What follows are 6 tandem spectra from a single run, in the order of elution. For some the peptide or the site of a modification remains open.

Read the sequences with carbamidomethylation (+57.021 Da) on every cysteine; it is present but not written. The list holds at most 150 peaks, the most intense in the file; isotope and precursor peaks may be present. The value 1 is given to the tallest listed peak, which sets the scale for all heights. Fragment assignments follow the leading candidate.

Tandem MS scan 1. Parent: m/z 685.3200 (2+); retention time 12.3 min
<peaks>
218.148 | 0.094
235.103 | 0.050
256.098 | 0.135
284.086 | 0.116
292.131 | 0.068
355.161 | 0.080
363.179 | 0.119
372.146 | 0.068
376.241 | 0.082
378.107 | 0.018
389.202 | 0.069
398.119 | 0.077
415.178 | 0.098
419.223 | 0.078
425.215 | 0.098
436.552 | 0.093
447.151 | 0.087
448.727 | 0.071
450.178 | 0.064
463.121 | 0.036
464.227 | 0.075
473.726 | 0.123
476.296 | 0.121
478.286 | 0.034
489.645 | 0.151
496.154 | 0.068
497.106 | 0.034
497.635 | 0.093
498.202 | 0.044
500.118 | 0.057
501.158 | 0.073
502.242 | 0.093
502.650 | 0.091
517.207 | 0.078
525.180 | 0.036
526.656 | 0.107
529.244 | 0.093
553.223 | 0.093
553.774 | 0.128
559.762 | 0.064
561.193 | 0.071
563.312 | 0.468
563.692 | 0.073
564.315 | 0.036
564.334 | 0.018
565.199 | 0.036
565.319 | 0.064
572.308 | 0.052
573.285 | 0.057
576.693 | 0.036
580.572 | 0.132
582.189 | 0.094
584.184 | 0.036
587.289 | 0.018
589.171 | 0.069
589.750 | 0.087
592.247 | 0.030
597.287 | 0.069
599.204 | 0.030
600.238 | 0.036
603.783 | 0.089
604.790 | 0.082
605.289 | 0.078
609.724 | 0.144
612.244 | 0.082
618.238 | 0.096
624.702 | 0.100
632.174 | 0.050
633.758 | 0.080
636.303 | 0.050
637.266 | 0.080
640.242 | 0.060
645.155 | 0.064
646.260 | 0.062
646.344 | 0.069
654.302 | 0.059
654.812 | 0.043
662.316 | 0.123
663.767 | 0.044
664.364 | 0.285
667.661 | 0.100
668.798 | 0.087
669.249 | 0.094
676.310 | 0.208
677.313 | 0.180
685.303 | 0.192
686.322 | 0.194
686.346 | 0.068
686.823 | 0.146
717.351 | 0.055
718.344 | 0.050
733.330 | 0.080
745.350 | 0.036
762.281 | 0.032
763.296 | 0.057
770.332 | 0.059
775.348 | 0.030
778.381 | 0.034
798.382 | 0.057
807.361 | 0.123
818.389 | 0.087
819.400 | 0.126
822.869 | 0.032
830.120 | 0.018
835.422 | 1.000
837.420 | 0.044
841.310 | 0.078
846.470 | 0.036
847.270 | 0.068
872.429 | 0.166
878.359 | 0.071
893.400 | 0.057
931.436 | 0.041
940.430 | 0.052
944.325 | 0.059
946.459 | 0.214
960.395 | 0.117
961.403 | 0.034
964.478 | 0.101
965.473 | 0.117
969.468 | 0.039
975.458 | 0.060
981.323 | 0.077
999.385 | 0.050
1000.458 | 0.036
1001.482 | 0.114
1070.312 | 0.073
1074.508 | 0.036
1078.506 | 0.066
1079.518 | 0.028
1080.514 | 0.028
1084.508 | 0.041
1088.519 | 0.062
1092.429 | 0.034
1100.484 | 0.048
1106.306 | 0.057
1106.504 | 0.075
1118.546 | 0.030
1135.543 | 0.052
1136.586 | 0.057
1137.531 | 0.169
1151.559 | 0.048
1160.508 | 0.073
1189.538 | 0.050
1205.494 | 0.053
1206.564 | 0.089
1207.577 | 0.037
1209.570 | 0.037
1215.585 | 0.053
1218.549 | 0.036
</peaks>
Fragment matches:
| m/z | ion |
|---|---|
| 235.103 | b2 |
| 292.131 | b3 |
| 389.202 | int STLS |
| 473.726 | y9-H2O++ |
| 517.207 | b5-H2O |
| 559.762 | y11-NH3++ |
| 563.312 | y5 |
| 564.315 | y5 isotope |
| 603.783 | y12++ |
| 646.344 | y6-H2O |
| 664.364 | y6 |
| 676.310 | p-H2O++ |
| 818.389 | y8-NH3 |
| 835.422 | y8 |
| 946.459 | y9-H2O |
| 964.478 | y9 |
| 965.473 | y9 isotope |
| 1078.506 | y10 |
| 1079.518 | y10 isotope |
| 1080.514 | y10 2nd isotope |
| 1135.543 | y11 |
| 1189.538 | y12-NH3 |
| 1206.564 | y12 |
| 1207.577 | y12 isotope |
Best hit: YAGNEGNTSTLSR (0.99)
Mods: none; Backbone bonds with an ion: 7 of 12

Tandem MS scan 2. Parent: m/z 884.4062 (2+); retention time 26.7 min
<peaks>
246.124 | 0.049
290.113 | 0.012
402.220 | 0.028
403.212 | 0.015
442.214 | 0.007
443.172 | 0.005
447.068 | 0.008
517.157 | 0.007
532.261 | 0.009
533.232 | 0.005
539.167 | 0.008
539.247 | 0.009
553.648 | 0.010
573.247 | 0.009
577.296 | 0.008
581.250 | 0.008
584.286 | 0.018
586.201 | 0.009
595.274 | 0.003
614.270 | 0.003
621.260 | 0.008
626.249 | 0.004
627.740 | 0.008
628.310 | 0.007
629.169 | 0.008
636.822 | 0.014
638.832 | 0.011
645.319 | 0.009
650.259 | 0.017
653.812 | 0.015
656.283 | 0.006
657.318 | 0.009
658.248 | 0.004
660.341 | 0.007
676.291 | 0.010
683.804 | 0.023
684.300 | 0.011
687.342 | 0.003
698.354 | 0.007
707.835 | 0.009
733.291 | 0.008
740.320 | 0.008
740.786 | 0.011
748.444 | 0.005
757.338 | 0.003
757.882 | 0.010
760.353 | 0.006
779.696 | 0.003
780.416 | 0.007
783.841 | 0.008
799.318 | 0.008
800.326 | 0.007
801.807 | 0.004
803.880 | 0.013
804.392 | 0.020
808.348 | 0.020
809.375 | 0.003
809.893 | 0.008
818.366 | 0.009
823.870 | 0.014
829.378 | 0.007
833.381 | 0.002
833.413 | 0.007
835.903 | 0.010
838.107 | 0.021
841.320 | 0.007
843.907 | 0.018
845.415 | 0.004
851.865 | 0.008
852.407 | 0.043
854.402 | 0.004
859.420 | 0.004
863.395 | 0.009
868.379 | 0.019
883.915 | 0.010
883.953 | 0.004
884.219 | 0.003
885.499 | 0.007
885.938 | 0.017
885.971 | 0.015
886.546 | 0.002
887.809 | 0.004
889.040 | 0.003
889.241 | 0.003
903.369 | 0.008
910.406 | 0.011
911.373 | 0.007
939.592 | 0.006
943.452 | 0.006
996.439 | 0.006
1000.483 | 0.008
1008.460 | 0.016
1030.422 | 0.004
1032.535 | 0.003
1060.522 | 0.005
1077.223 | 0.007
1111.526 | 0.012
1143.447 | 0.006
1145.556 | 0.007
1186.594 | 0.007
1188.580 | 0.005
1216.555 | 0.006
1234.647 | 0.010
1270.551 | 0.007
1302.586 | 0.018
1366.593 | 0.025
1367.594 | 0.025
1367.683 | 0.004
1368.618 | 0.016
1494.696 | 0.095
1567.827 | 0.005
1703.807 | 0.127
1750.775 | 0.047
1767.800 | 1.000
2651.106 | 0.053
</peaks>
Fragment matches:
| m/z | ion |
|---|---|
| 246.124 | a2 |
| 402.220 | b3 |
| 683.804 | y11++ |
| 684.300 | y11++ isotope |
| 760.353 | b6 |
| 804.392 | y13++ |
| 808.348 | y6 |
| 852.407 | p-CH4SO++ |
| 859.420 | b7 |
| 943.452 | b8-NH3 |
| 1008.460 | y8 |
| 1188.580 | b10 |
| 1366.593 | y11 |
| 1367.594 | y11 isotope |
| 1494.696 | y12 |
| 1767.800 | p |
Best hit: CLKPCTVTVEEM(+15.99)ER (0.90)
Mods: oxidation on M12; Backbone bonds with an ion: 7 of 13

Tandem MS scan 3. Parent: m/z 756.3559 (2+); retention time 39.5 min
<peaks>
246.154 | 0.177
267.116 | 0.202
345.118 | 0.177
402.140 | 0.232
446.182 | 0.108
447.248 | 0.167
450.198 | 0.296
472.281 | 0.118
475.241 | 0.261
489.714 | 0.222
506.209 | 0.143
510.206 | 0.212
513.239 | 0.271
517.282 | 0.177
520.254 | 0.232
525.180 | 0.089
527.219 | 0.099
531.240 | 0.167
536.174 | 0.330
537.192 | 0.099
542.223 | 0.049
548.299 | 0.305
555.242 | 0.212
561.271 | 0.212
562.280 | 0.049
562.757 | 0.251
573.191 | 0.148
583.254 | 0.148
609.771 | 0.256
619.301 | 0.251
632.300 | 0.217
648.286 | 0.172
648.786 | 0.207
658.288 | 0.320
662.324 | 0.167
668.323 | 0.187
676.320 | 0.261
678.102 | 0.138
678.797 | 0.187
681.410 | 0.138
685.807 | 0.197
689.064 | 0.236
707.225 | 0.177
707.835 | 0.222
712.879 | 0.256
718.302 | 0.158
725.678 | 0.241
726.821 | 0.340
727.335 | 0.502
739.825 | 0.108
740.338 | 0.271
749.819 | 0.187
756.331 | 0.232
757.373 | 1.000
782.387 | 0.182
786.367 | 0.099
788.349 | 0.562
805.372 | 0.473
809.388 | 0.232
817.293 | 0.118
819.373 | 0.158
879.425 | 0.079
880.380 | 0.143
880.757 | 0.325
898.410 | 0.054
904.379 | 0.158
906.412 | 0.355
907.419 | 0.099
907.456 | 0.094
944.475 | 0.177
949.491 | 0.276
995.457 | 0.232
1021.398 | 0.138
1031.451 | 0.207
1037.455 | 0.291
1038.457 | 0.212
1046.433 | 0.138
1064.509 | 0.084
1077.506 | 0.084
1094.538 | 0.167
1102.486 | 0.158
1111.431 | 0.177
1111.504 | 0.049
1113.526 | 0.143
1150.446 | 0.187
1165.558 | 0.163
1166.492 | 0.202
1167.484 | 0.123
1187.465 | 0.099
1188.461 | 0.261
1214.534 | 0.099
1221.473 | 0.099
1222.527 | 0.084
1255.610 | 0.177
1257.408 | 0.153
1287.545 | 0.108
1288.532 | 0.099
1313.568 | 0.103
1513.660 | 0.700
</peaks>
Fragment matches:
| m/z | ion |
|---|---|
| 475.241 | y4 |
| 619.301 | y6 |
| 648.286 | y12-H2O++ |
| 648.786 | y12-H2O++ isotope |
| 676.320 | y7 |
| 788.349 | y8-NH3 |
| 805.372 | y8 |
| 906.412 | y9 |
| 907.419 | y9 isotope |
| 1037.455 | b10 |
| 1038.457 | b10 isotope |
| 1166.492 | b11 |
| 1313.568 | y12 |
Best hit: VVFEMTEGGSEAQK (0.99)
Mods: none; Backbone bonds with an ion: 7 of 13

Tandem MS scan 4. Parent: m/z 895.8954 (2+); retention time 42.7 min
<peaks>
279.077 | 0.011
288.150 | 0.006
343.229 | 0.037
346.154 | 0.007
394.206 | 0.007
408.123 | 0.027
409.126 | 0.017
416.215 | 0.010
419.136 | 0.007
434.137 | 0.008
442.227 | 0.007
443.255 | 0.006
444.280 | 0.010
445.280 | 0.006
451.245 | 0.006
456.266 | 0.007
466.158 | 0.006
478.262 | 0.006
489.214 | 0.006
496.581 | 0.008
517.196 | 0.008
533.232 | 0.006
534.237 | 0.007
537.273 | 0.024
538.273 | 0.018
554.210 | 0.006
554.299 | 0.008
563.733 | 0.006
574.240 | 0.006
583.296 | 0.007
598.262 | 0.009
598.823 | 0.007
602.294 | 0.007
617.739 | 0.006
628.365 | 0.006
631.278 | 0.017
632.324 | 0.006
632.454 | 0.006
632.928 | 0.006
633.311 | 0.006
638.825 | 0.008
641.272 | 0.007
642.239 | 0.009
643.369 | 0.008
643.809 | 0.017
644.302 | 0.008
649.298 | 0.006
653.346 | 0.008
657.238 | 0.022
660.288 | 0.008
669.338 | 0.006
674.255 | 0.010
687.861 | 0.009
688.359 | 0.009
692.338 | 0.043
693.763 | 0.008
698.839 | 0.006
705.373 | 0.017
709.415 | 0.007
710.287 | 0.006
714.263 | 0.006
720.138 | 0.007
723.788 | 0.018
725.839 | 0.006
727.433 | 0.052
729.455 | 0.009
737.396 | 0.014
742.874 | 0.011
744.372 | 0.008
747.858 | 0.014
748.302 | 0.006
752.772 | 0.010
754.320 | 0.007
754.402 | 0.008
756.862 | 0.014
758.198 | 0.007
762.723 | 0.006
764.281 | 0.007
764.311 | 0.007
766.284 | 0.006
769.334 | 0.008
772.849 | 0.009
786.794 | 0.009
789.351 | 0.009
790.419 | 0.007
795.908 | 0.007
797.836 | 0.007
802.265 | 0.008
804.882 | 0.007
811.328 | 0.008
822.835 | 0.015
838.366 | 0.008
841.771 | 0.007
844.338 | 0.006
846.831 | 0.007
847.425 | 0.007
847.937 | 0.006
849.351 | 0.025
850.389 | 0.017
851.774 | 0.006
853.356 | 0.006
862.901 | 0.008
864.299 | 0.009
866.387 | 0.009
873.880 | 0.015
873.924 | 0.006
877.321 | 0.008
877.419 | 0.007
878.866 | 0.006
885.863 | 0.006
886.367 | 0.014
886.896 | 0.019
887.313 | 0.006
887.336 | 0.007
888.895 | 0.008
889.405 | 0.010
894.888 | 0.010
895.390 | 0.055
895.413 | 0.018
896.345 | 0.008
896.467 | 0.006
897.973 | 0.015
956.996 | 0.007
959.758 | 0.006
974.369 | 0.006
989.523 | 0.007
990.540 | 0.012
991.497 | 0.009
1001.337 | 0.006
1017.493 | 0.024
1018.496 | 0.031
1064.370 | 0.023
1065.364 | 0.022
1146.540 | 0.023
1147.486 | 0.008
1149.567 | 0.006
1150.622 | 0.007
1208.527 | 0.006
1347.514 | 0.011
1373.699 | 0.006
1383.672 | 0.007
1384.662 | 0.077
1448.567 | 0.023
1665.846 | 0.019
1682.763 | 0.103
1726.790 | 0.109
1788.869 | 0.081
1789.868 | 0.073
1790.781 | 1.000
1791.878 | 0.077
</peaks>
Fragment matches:
| m/z | ion |
|---|---|
| 343.229 | y3 |
| 408.123 | b3 |
| 444.280 | y4 |
| 445.280 | y4 isotope |
| 466.158 | b7-H2O++ |
| 642.239 | b5 |
| 643.809 | y11++ |
| 674.255 | b11++ |
| 692.338 | y12++ |
| 709.415 | y7-H2O |
| 727.433 | y7 |
| 747.858 | y13-H2O++ |
| 756.862 | y13++ |
| 764.311 | b13-H2O++ |
| 802.265 | b6 |
| 822.835 | b14++ |
| 886.896 | p-H2O++ |
| 989.523 | y9 |
| 1064.370 | b8 |
| 1065.364 | b8 isotope |
| 1149.567 | y10 |
| 1347.514 | b11 |
| 1383.672 | y12 |
| 1448.567 | b12 |
| 1790.781 | p |
Best hit: M(+15.99)MEPHCFDPSVTPVK (0.75); MM(+15.99)EPHCFDPSVTPVK (0.15)
Positional isomers that this scan does not fully resolve.

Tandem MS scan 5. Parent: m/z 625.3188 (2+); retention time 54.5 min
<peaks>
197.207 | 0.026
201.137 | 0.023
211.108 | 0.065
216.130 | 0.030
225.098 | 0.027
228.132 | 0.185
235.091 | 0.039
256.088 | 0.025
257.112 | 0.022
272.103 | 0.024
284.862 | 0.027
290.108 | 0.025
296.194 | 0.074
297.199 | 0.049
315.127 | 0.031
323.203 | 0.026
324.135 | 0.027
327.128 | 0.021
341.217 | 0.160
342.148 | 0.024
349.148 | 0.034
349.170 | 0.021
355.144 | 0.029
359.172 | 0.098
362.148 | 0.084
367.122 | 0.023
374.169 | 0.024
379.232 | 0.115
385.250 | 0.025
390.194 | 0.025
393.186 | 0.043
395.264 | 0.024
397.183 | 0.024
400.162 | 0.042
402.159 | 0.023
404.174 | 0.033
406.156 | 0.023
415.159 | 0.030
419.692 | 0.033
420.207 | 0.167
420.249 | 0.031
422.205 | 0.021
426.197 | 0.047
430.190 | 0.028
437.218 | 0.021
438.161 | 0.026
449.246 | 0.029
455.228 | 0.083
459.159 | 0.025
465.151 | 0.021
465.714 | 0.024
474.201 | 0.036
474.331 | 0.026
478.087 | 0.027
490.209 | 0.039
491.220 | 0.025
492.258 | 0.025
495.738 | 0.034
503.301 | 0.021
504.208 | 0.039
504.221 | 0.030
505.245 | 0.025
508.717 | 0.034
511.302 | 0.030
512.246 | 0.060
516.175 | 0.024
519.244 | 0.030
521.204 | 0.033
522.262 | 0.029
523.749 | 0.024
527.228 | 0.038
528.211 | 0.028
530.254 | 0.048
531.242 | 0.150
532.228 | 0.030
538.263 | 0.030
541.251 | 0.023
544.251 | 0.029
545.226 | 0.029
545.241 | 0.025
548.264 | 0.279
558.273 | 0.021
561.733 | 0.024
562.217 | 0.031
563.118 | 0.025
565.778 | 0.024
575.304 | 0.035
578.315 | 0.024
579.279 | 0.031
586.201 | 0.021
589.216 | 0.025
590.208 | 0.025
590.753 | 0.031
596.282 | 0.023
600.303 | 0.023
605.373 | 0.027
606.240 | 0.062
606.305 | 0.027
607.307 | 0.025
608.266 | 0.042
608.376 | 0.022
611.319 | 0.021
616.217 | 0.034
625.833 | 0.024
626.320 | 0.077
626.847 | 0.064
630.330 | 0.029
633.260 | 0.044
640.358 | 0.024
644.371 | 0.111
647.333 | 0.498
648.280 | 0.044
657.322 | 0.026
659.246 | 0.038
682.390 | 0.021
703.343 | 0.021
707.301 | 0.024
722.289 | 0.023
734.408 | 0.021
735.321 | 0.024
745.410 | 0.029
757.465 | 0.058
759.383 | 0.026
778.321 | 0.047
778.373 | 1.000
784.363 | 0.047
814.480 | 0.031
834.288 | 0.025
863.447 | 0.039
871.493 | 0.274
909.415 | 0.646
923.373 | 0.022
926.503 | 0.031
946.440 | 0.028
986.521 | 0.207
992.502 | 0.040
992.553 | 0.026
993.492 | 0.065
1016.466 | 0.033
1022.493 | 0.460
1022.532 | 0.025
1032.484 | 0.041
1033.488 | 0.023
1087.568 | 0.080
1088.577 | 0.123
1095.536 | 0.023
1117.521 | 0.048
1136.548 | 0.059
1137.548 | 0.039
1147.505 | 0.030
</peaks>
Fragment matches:
| m/z | ion |
|---|---|
| 211.108 | b2-NH3 |
| 216.130 | y2-H2O |
| 228.132 | b2 |
| 315.127 | int QDA |
| 323.203 | b3-H2O |
| 341.217 | b3 |
| 359.172 | int NLM |
| 402.159 | int QDAS |
| 420.207 | y4 |
| 455.228 | b4-NH3 |
| 474.201 | int MVQD |
| 490.209 | int NLMM |
| 530.254 | y5-H2O |
| 531.242 | y5-NH3 |
| 548.264 | y5 |
| 647.333 | y6 |
| 778.373 | y7 |
| 909.415 | y8 |
| 1022.493 | y9 |
| 1136.548 | y10 |
| 1137.548 | y10 isotope |
Best hit: LNLMMVQDASK (0.99)
Mods: none; Backbone bonds with an ion: 7 of 10

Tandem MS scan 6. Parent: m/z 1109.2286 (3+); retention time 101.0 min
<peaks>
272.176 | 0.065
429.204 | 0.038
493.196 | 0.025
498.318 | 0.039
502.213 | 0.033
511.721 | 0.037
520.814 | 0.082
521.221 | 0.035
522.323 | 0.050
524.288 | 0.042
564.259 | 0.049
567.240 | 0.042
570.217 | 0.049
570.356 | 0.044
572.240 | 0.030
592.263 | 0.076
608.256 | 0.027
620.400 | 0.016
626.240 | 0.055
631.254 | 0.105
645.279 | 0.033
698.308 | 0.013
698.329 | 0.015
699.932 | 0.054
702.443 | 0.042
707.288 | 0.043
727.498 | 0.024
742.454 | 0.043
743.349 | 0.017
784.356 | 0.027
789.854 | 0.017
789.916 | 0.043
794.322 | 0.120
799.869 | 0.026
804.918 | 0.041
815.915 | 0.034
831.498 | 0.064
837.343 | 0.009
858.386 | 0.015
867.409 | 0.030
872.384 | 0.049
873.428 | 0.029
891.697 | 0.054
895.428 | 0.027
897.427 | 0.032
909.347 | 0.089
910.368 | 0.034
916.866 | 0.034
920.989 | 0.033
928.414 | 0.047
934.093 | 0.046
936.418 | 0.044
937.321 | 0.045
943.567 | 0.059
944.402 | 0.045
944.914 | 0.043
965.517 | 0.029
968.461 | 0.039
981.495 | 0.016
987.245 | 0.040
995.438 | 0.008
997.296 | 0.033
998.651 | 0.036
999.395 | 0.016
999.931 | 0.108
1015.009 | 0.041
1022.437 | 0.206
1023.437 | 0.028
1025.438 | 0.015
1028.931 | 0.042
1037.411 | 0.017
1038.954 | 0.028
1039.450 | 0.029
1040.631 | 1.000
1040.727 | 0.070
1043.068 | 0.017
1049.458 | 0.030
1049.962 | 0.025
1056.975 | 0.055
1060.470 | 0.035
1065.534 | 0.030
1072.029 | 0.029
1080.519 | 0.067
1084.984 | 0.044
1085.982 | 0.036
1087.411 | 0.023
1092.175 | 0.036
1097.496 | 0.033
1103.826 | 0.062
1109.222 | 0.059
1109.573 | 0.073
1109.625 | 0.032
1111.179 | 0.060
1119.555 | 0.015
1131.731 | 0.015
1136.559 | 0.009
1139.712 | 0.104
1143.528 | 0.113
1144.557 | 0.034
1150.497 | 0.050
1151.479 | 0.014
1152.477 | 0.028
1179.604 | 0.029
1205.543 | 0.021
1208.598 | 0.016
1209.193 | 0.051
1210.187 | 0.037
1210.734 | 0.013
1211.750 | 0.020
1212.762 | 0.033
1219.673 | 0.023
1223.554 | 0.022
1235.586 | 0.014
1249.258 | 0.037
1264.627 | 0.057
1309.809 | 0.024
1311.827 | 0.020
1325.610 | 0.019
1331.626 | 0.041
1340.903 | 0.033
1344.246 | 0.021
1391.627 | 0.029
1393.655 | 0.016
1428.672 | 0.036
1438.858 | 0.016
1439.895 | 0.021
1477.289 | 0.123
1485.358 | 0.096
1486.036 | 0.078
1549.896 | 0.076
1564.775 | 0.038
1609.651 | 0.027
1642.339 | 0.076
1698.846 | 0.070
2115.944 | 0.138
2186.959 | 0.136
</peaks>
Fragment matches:
| m/z | ion |
|---|---|
| 520.814 | y9++ |
| 521.221 | b4 |
| 570.356 | y10++ |
| 608.256 | b5 |
| 794.322 | b7 |
| 909.347 | b8 |
| 943.567 | y8 |
| 1022.437 | b9 |
| 1023.437 | b9 isotope |
| 1040.631 | y9 |
| 1109.222 | p+++ |
| 1139.712 | y10 |
| 1150.497 | b10 |
| 1209.193 | y21++ |
| 1210.734 | y11 |
| 1309.809 | y12 |
| 1391.627 | b12 |
| 1438.858 | y13 |
| 1549.896 | y14-H2O |
| 2115.944 | b18 |
| 2186.959 | b19 |
Best hit: IYEDSDADLQLQGFYEEVAVPLLTDIQLK (0.90)
Mods: none; Backbone bonds with an ion: 13 of 28

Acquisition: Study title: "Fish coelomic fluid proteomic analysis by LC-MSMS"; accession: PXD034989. The sample was digested using trypsin. MS instrument: timsTOF Pro.